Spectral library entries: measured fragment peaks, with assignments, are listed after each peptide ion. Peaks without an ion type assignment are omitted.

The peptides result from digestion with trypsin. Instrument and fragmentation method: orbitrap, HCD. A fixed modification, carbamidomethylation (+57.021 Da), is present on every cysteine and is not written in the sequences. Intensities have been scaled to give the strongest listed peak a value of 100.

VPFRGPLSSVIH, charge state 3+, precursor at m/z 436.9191
(110.071;42) (imm H)
(120.081;4) (imm F)
(156.076;100) (y1)
(269.160;15) (y2)
(403.894;10) (y11³⁺)
(542.292;3) (y5)
(556.808;10) (y10²⁺)
(605.336;10) (y11²⁺)
(668.380;3) (int. PFRGPL)
(913.520;10) (a9)
(941.510;11) (b9)
Probability: 99%